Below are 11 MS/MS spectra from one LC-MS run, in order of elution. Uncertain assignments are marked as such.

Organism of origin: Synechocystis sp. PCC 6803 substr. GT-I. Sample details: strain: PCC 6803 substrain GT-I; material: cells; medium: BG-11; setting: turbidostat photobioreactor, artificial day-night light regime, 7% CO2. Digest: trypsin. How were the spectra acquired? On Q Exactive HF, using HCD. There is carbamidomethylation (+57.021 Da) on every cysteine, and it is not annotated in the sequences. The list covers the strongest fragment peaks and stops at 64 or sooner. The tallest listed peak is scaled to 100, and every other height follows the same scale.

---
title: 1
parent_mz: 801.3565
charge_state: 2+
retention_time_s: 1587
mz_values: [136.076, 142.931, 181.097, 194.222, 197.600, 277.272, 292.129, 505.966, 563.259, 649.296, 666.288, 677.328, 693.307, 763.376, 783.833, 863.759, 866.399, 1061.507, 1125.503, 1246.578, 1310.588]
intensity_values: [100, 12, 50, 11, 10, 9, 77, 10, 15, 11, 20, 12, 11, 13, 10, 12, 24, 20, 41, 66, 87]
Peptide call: YQGQMQSLSEQM(+15.99)R (fair); alternatively YQGQM(+15.99)QSLSEQMR (speculative)
Localization is not certain.
Protein's organism: Synechocystis sp.
Neutral mass: 1600.698 Da
Fragment annotation, taking the likeliest candidate: 666.288 [y5] | 866.399 [y7] | 1125.503 [y9] | 563.259 [y9^2] | 1310.588 [y11] | 292.129 [b2] | 1061.507 [y9-64] | 1246.578 [y11-64] | 136.076 [imm Y]

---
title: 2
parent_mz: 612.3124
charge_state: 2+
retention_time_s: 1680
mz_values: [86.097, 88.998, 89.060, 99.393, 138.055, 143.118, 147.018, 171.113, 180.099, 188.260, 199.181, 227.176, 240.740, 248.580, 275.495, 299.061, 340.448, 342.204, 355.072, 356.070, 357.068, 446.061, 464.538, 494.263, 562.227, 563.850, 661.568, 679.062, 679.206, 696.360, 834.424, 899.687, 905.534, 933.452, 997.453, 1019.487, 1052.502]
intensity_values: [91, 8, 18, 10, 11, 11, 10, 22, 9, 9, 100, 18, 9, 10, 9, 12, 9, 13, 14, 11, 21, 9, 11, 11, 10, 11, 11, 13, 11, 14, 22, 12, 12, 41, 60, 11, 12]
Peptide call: LLDGETTTM(+15.99)VK (good)
Chemical formula: C51H90N12O20S
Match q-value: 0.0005
Protein's organism: Synechocystis sp.
Neutral mass: 1222.610 Da
Fragment annotation: 494.263 [y4] | 696.360 [y6] | 997.453 [y9] | 227.176 [b2] | 342.204 [b3] | 933.452 [y9-64] | 199.181 [a2] | 86.097 [imm L/I]

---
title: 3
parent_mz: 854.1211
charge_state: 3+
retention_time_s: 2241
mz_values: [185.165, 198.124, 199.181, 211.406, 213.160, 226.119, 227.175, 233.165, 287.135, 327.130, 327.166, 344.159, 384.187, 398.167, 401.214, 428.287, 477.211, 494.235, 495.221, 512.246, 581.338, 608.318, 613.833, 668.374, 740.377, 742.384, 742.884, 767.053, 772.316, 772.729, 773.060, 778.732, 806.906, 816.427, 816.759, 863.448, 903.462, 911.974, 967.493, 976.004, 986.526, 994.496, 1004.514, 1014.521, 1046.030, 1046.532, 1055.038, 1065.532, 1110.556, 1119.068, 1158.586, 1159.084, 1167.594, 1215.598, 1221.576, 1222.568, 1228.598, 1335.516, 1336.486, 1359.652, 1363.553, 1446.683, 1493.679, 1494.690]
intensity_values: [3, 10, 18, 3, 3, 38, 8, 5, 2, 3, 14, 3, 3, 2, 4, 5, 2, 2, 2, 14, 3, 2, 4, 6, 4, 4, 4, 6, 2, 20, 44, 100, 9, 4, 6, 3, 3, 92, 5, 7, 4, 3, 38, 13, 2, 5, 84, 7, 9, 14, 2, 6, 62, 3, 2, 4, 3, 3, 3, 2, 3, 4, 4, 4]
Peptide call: ILPQTGQPIEQEAGGLSGQPIRDR (good)
Chemical formula: C109H182N34O37
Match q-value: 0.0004
Protein's organism: Synechocystis sp.
Neutral mass: 2559.341 Da
Fragment annotation: 613.833 [y12^2] | 742.384 [y14^2] | 806.906 [y15^2] | 863.448 [y16^2] | 911.974 [y17^2] | 976.004 [y18^2] | 1004.514 [y19^2] | 1055.038 [y20^2] | 1119.068 [y21^2] | 1167.594 [y22^2] | 778.732 [y22^3] | 816.427 [y23^3] | 227.175 [b2] | 903.462 [y17-17^2] | 967.493 [y18-17^2] | 1046.030 [y20-18^2] | 1046.532 [y20-17^2] | 1110.556 [y21-17^2] | 1158.586 [y22-18^2] | 1159.084 [y22-17^2] | 199.181 [a2] | 198.124 [internal-PQ-28] | 226.119 [internal-PQ] | 287.135 [internal-QTG] | 327.166 [internal-PQT] | 384.187 [internal-PQTG] | 512.246 [internal-PQTGQ] | 742.884 [y14^2 M+1] | 816.759 [y23^3 M+1]

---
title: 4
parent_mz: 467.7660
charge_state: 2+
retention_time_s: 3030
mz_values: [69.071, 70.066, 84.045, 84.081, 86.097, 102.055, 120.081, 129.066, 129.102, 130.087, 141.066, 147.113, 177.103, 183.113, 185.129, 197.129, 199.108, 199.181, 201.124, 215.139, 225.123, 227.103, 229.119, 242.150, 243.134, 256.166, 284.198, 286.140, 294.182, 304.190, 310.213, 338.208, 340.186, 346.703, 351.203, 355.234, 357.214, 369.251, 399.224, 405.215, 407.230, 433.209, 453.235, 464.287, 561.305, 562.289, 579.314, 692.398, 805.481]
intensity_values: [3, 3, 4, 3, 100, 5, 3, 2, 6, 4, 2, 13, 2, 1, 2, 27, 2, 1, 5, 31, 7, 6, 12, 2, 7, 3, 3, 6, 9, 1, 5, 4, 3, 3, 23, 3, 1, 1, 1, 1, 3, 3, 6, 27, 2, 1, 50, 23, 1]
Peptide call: ELIDLGFK (firm)
Chemical formula: C44H71N9O13
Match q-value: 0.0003
Protein's organism: Synechocystis sp.
Neutral mass: 933.517 Da
Fragment annotation: 147.113 [y1] | 294.182 [y2] | 351.203 [y3] | 464.287 [y4] | 579.314 [y5] | 692.398 [y6] | 346.703 [y6^2] | 805.481 [y7] | 243.134 [b2] | 129.102 [y1-18] | 130.087 [y1-17] | 561.305 [y5-18] | 562.289 [y5-17] | 225.123 [b2-18] | 338.208 [b3-18] | 453.235 [b4-18] | 102.055 [a1] | 215.139 [a2] | 201.124 [internal-ID-28] | 229.119 [internal-ID] | 286.140 [internal-DLG] | 399.224 [internal-IDLG] | 433.209 [internal-DLGF] | 84.045 [imm E-18] | 84.081 [imm K-17] | 86.097 [imm L/I] | 120.081 [imm F]

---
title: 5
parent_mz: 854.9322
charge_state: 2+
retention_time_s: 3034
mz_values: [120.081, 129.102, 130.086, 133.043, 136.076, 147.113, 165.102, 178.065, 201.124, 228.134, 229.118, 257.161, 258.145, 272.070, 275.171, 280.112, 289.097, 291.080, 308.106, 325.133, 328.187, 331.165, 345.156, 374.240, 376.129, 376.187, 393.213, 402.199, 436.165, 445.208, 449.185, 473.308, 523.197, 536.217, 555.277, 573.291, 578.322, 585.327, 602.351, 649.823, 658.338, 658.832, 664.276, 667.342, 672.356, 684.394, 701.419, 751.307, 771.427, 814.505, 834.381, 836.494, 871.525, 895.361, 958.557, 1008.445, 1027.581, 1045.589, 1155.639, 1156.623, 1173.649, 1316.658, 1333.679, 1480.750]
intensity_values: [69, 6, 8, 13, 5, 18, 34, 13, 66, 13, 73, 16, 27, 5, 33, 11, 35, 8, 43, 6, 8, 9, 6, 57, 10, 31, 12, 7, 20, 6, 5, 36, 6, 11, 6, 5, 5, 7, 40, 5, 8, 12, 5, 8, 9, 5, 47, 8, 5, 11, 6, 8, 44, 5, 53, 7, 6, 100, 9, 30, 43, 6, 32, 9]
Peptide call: DIFCQSSGIVEVVQK (firm)
Chemical formula: C74H121N19O25S
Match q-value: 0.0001
Protein's organism: Synechocystis sp.
Neutral mass: 1707.850 Da
Fragment annotation: 147.113 [y1] | 275.171 [y2] | 374.240 [y3] | 473.308 [y4] | 602.351 [y5] | 701.419 [y6] | 814.505 [y7] | 871.525 [y8] | 958.557 [y9] | 1045.589 [y10] | 1173.649 [y11] | 1333.679 [y12] | 667.342 [y12^2] | 1480.750 [y13] | 229.118 [b2] | 376.187 [b3] | 536.217 [b4] | 664.276 [b5] | 751.307 [b6] | 895.361 [b8] | 1008.445 [b9] | 129.102 [y1-18] | 130.086 [y1-17] | 257.161 [y2-18] | 258.145 [y2-17] | 585.327 [y5-17] | 684.394 [y6-17] | 1027.581 [y10-18] | 1155.639 [y11-18] | 1156.623 [y11-17] | 578.322 [y11-18^2] | 1316.658 [y12-17] | 658.338 [y12-18^2] | 658.832 [y12-17^2] | 201.124 [a2] | 228.134 [internal-VQ] | 280.112 [internal-FC-28] | 289.097 [internal-CQ] | 308.106 [internal-FC] | 328.187 [internal-VEV] | 376.129 [internal-CQS] | 436.165 [internal-FCQ] | 523.197 [internal-FCQS] | 120.081 [imm F] | 133.043 [imm C(cam)]

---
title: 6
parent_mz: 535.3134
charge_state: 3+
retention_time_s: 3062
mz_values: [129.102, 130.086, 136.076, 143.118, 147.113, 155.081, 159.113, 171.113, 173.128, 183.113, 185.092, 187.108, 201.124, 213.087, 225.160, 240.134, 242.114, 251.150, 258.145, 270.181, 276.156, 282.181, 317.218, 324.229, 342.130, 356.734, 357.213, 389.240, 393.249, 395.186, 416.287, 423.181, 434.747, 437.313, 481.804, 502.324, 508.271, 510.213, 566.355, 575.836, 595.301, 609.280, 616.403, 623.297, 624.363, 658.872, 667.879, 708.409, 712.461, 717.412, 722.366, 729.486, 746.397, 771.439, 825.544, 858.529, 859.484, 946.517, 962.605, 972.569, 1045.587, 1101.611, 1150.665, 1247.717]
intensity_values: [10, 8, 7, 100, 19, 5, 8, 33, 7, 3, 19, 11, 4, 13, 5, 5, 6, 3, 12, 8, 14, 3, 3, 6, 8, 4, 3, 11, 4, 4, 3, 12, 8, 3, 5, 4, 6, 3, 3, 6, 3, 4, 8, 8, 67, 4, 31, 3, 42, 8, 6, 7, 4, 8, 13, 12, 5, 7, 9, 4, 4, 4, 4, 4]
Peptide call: GLVSPGMHIPLLIEK (firm)
Chemical formula: C74H126N18O19S
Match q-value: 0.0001
Protein's organism: Synechocystis sp.
Neutral mass: 1602.918 Da
Fragment annotation: 147.113 [y1] | 276.156 [y2] | 389.240 [y3] | 502.324 [y4] | 712.461 [y6] | 356.734 [y6^2] | 825.544 [y7] | 962.605 [y8] | 481.804 [y8^2] | 1150.665 [y10] | 575.836 [y10^2] | 1247.717 [y11] | 624.363 [y11^2] | 667.879 [y12^2] | 717.412 [y13^2] | 171.113 [b2] | 270.181 [b3] | 357.213 [b4] | 129.102 [y1-18] | 130.086 [y1-17] | 258.145 [y2-18] | 658.872 [y12-18^2] | 708.409 [y13-18^2] | 143.118 [a2] | 155.081 [internal-PG] | 159.113 [internal-VS-28] | 185.092 [internal-SP] | 187.108 [internal-VS] | 242.114 [internal-SPG] | 251.150 [internal-HI] | 324.229 [internal-IPL] | 423.181 [internal-PGMH] | 437.313 [internal-IPLL] | 566.355 [internal-PLLIE]

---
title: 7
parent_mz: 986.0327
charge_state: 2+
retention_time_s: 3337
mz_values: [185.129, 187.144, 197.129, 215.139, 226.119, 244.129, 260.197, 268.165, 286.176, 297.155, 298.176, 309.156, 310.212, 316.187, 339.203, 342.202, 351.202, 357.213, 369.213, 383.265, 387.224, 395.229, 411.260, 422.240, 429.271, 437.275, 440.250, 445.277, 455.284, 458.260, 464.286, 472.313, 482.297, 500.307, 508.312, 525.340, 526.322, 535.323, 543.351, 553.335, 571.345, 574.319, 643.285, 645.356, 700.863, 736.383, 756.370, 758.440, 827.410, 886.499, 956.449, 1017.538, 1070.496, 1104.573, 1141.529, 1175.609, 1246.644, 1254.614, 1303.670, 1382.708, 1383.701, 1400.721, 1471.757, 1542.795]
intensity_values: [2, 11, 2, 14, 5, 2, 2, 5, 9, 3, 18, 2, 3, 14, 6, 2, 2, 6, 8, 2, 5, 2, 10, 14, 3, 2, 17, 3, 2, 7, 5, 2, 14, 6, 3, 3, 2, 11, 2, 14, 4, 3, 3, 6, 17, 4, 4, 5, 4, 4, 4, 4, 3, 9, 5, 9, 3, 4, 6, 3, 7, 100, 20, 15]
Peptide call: TLTIAAPGAASMQLAENALK (firm)
Chemical formula: C85H147N23O28S
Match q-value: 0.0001
Protein's organism: Synechocystis sp.
Neutral mass: 1970.051 Da
Fragment annotation: 260.197 [y2] | 445.277 [y4] | 574.319 [y5] | 645.356 [y6] | 758.440 [y7] | 886.499 [y8] | 1017.538 [y9] | 1104.573 [y10] | 1175.609 [y11] | 1246.644 [y12] | 1303.670 [y13] | 1400.721 [y14] | 700.863 [y14^2] | 1471.757 [y15] | 736.383 [y15^2] | 1542.795 [y16] | 215.139 [b2] | 316.187 [b3] | 429.271 [b4] | 500.307 [b5] | 571.345 [b6] | 1382.708 [y14-18] | 1383.701 [y14-17] | 197.129 [b2-18] | 298.176 [b3-18] | 411.260 [b4-18] | 482.297 [b5-18] | 553.335 [b6-18] | 187.144 [a2] | 472.313 [a5] | 543.351 [a6] | 185.129 [internal-IA] | 226.119 [internal-APG] | 268.165 [internal-TIA-18] | 286.176 [internal-TIA] | 297.155 [internal-AAPG] | 357.213 [internal-TIAA]

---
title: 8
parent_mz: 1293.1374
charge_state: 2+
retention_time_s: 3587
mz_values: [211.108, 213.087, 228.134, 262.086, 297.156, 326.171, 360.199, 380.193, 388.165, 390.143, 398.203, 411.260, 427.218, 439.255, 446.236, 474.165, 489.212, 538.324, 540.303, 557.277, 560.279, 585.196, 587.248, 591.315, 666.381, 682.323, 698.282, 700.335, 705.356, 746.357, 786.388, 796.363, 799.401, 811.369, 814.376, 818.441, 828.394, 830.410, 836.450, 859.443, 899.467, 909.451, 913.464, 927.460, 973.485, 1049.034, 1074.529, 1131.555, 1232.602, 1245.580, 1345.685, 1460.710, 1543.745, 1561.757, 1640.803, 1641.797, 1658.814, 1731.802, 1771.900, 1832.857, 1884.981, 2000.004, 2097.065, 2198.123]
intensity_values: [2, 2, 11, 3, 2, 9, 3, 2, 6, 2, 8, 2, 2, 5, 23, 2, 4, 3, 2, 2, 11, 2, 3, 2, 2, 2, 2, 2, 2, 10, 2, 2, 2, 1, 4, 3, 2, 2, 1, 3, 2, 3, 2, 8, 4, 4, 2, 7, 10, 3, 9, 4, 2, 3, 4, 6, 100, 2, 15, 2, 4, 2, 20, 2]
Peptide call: VQCTPDLLPTDITGTNIWNPSSR (firm)
Chemical formula: C111H177N31O38S
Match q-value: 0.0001
Protein's organism: Synechocystis sp.
Neutral mass: 2584.260 Da
Fragment annotation: 446.236 [y4] | 560.279 [y5] | 746.357 [y6] | 859.443 [y7] | 973.485 [y8] | 1074.529 [y9] | 1131.555 [y10] | 1232.602 [y11] | 1345.685 [y12] | 1460.710 [y13] | 1561.757 [y14] | 1658.814 [y15] | 1771.900 [y16] | 1884.981 [y17] | 2000.004 [y18] | 2097.065 [y19] | 1049.034 [y19^2] | 2198.123 [y20] | 228.134 [b2] | 388.165 [b3] | 489.212 [b4] | 814.376 [b7] | 927.460 [b8] | 1543.745 [y14-18] | 1640.803 [y15-18] | 1641.797 [y15-17] | 211.108 [b2-17] | 796.363 [b7-18] | 909.451 [b8-18] | 899.467 [a8] | 213.087 [internal-PD] | 262.086 [internal-CT] | 326.171 [internal-PDL] | 390.143 [internal-QCT] | 427.218 [internal-TPDL] | 439.255 [internal-PDLL] | 474.165 [internal-CTPD]

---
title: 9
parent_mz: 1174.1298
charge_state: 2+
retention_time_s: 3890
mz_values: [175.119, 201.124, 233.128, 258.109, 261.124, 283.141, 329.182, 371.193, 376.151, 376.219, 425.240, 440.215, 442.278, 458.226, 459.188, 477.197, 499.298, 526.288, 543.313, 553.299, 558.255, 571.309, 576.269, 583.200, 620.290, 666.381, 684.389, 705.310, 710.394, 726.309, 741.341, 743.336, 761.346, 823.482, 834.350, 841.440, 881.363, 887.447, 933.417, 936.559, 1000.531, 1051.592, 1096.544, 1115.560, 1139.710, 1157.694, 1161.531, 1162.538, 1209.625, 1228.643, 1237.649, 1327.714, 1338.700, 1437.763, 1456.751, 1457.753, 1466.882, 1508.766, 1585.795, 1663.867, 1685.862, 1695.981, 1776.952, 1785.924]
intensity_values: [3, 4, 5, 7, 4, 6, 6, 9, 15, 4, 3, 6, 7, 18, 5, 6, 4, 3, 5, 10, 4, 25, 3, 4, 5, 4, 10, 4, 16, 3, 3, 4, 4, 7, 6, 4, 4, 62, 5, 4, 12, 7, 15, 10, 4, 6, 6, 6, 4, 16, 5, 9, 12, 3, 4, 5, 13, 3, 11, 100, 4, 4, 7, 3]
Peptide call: SLQELIPEVTADDILPNPAGVR (firm)
Chemical formula: C103H171N27O35
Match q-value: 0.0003
Protein's organism: Synechocystis sp.
Neutral mass: 2346.245 Da
Fragment annotation: 175.119 [y1] | 499.298 [y5] | 710.394 [y7] | 823.482 [y8] | 936.559 [y9] | 1051.592 [y10] | 1237.649 [y12] | 1338.700 [y13] | 1437.763 [y14] | 1663.867 [y16] | 1776.952 [y17] | 201.124 [b2] | 329.182 [b3] | 458.226 [b4] | 571.309 [b5] | 684.389 [b6] | 440.215 [b4-18] | 553.299 [b5-18] | 666.381 [b6-18] | 543.313 [a5] | 258.109 [internal-QE] | 283.141 [internal-NPA] | 371.193 [internal-LQE]

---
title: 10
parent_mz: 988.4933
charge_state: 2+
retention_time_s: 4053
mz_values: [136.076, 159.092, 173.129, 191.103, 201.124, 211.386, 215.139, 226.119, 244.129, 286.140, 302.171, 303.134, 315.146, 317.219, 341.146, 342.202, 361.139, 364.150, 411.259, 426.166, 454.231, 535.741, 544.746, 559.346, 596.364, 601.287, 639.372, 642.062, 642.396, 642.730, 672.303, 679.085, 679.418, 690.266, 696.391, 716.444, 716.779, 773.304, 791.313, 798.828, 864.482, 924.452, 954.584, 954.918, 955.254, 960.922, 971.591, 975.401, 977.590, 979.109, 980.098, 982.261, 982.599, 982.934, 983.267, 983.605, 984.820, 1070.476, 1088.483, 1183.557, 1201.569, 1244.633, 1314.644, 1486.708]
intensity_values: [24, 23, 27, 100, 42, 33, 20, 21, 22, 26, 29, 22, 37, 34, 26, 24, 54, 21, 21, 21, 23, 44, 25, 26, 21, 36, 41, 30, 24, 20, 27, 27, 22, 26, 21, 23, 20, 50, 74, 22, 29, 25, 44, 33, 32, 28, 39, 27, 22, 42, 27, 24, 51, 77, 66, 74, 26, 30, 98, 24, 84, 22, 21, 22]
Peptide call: WQGSCATPSIILDGVSITA (firm)
Chemical formula: C86H138N22O29S
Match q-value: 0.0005
Protein's organism: Synechocystis sp.
Neutral mass: 1974.972 Da
Fragment annotation: 191.103 [y2] | 315.146 [b2] | 690.266 [b6] | 791.313 [b7] | 975.401 [b9] | 1088.483 [b10] | 1201.569 [b11] | 1314.644 [b12] | 1486.708 [b14] | 773.304 [b7-18] | 1070.476 [b10-18] | 1183.557 [b11-18] | 226.119 [internal-GVS-18] | 244.129 [internal-GVS] | 286.140 [internal-TPS] | 302.171 [internal-SIT] | 342.202 [internal-ILD] | 411.259 [internal-PSII] | 639.372 [internal-PSIILD] | 159.092 [imm W]

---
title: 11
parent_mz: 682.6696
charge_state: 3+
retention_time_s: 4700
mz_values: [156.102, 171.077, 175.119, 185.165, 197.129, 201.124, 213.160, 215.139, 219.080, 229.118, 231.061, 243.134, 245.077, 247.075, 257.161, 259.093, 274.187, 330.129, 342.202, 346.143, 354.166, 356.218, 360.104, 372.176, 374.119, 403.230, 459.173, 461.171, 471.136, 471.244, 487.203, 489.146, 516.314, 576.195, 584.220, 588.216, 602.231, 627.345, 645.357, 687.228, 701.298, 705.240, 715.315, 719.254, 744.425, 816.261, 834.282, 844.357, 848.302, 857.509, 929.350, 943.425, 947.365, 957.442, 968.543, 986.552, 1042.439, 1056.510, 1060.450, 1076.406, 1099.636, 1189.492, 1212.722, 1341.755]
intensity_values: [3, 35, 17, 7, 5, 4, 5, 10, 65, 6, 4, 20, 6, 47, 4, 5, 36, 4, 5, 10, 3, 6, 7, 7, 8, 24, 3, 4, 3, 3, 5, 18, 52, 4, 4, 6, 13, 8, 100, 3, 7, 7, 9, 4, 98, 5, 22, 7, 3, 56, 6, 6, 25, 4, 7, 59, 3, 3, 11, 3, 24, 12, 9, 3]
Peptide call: DMVDDEELLELVELEVR (firm)
Chemical formula: C87H144N20O34S
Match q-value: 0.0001
Protein's organism: Synechocystis sp.
Neutral mass: 2044.987 Da
Fragment annotation: 175.119 [y1] | 274.187 [y2] | 403.230 [y3] | 516.314 [y4] | 645.357 [y5] | 744.425 [y6] | 857.509 [y7] | 986.552 [y8] | 1099.636 [y9] | 1212.722 [y10] | 1341.755 [y11] | 247.075 [b2] | 346.143 [b3] | 461.171 [b4] | 576.195 [b5] | 705.240 [b6] | 834.282 [b7] | 947.365 [b8] | 1060.450 [b9] | 1189.492 [b10] | 257.161 [y2-17] | 627.345 [y5-18] | 968.543 [y8-18] | 687.228 [b6-18] | 929.350 [b8-18] | 1042.439 [b9-18] | 219.080 [a2] | 185.165 [internal-LV-28] | 201.124 [internal-VE-28] | 213.160 [internal-LV] | 215.139 [internal-EL-28] | 229.118 [internal-VE] | 231.061 [internal-DD] | 243.134 [internal-EL] | 245.077 [internal-DE] | 259.093 [internal-EE] | 330.129 [internal-VDD] | 342.202 [internal-ELV] | 354.166 [internal-EEL-18] | 356.218 [internal-ELL] | 360.104 [internal-DDE] | 372.176 [internal-EEL] | 374.119 [internal-DEE] | 459.173 [internal-VDDE] | 471.244 [internal-ELVE] | 487.203 [internal-DEEL] | 489.146 [internal-DDEE]